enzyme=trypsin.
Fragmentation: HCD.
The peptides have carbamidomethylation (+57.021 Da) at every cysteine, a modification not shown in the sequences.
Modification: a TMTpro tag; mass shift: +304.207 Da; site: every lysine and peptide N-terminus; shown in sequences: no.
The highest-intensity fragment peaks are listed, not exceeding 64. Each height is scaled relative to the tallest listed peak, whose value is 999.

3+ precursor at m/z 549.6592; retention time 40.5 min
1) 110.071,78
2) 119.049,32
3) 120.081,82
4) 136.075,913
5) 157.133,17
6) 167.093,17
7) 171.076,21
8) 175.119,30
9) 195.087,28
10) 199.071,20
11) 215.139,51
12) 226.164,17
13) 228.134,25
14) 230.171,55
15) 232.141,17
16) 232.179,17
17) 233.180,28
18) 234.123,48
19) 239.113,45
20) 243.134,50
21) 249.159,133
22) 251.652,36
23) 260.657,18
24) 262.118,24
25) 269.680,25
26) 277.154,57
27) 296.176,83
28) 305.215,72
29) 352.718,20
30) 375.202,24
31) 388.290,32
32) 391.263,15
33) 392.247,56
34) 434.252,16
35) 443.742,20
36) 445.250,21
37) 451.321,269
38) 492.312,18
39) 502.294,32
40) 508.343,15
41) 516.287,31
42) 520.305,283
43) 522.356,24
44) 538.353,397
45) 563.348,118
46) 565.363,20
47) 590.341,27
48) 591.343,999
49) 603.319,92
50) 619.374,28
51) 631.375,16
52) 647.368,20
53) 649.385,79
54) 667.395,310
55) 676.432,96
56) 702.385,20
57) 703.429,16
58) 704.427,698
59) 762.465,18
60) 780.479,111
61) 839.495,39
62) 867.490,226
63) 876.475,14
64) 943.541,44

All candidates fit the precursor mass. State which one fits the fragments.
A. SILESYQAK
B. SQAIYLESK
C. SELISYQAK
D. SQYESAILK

Candidate B.

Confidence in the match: 0.99
Ion assignments: 136.075 -> immonium Y; 215.139 -> int. LE-CO; 226.164 -> y1++; 243.134 -> int. LE; 249.159 -> int. IY-CO; 269.680 -> y2++; 277.154 -> int. IY; 305.215 -> intact tag; 392.247 -> b1+; 451.321 -> y1+; 492.312 -> a2+; 502.294 -> b2-H2O+; 520.305 -> b2+; 538.353 -> y2+; 563.348 -> a3+; 591.343 -> b3+; 649.385 -> y3-H2O+; 667.395 -> y3+; 676.432 -> a4+; 704.427 -> b4+; 762.465 -> y4-H2O+; 780.479 -> y4+; 839.495 -> a5+; 867.490 -> b5+; 943.541 -> y5+